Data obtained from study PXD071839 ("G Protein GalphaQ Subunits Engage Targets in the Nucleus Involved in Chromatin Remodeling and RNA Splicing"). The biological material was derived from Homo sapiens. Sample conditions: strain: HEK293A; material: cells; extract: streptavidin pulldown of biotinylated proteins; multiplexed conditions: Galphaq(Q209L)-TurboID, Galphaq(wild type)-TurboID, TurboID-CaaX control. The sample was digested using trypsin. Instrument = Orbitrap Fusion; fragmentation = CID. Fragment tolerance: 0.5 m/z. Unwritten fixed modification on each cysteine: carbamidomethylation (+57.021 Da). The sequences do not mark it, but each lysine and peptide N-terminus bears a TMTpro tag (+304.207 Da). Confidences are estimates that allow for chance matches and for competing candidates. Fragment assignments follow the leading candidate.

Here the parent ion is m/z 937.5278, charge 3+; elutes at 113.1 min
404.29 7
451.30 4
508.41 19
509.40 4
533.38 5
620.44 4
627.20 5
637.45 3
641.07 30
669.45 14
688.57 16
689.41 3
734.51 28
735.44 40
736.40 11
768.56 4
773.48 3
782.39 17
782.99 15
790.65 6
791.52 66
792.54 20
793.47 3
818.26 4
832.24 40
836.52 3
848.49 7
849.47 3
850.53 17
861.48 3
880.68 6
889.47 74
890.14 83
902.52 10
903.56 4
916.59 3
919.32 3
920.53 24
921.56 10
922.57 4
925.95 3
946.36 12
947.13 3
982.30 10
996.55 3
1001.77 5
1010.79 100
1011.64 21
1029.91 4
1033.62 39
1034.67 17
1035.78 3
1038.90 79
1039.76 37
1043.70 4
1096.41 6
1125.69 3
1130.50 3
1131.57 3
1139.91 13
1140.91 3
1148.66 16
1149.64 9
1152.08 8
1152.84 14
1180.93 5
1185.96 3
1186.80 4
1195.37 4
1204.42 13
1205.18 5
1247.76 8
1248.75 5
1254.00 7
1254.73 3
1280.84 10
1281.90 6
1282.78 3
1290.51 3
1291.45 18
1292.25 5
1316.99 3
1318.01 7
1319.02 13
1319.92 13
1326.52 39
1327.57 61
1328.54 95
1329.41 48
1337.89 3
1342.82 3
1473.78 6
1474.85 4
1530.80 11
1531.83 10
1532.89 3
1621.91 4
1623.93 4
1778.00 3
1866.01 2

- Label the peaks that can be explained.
  y1+: 451.30
y2+: 508.41
y3+: 637.45
y4+: 734.51
y5+: 791.52
y6+: 920.53
y7+: 1033.62
y8+: 1148.66
y9+: 1247.76
y11+: 1473.78
y12+: 1530.80
y13++: 982.30
y14++: 1038.90
y16++: 1139.91
y17++: 1204.42
b1+: 404.29
b2+: 533.38
b4+: 735.44
b5+: 848.49
b6+: 1280.84
b6++: 641.07
b7+: 1337.89
b7++: 669.45
b9++: 782.39
b10++: 832.24
b11+: 1778.00
b11++: 889.47
b12++: 946.36
b13++: 1010.79
b16++: 1152.08
y6-H2O+: 902.52
b7-H2O+: 1319.92
y2+ 13C: 509.40
b4+ 13C: 736.40
y5+ 13C: 792.54
b5+ 13C: 849.47
y6+ 13C: 921.56
y7+ 13C: 1034.67
y8+ 13C: 1149.64
y9+ 13C: 1248.75
b6+ 13C: 1281.90
y11+ 13C: 1474.85
y12+ 13C: 1531.83

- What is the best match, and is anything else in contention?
  VESDLKGPEVDIEGPEGK (confident)

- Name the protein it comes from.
  Neuroblast differentiation-associated protein AHNAK (AHNAK, Q09666), residues 4484 to 4501.

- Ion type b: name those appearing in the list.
  b1, b2, b4, b5, b6, b7, b9, b10, b11, b12, b13 and b16.

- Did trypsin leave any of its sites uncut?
  The peptide has 1, after K6.

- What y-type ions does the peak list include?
  y1, y2, y3, y4, y5, y6, y7, y8, y9, y11, y12, y13, y14, y16 and y17.